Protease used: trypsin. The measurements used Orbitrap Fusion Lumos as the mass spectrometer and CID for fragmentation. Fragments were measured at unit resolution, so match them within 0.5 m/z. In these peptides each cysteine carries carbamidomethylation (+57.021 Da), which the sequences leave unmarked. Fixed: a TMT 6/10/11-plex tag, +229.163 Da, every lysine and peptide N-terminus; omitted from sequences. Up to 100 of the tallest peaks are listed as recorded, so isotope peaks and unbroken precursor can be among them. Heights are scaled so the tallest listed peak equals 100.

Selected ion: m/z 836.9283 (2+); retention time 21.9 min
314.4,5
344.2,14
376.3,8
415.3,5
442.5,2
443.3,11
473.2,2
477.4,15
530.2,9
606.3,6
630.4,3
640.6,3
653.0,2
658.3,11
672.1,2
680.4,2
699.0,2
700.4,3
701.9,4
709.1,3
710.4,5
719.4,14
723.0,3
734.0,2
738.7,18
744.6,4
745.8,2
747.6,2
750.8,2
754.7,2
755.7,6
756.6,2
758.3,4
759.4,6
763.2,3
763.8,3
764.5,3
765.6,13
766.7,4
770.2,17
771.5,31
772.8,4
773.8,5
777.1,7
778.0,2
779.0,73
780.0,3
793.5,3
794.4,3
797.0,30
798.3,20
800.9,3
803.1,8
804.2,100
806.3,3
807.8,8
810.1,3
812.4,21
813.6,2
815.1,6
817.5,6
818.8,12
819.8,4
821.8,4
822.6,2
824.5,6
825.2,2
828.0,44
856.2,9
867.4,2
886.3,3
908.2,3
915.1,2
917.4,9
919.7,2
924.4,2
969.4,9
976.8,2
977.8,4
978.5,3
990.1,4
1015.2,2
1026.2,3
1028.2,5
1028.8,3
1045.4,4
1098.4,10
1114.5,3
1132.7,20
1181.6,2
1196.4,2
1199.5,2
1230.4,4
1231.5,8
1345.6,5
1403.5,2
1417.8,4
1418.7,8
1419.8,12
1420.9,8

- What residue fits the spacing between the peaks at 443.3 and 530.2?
  The spacing of 86.9 matches serine (S), whose residue mass is 87.0.

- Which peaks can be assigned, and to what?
  344.2 = b1 | 376.3 = y1 | 415.3 = a2 | 443.3 = b2 | 477.4 = y2 | 530.2 = b3 | 606.3 = y3 | 630.4 = a4 | 658.3 = b4 | 719.4 = y4 | 828.0 = prec-18^2 | 917.4 = y6-98 | 969.4 = b7-98 | 1098.4 = b8-98 | 1132.7 = y8-98

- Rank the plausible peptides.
  #1 NVSQES(ph)LETK (prob. 0.98)

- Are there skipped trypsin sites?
  Zero.

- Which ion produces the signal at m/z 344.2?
  That peak, m/z 344.2, is b1: the first residue (N), charge 1+.

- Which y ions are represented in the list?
  y1, y2, y3 and y4.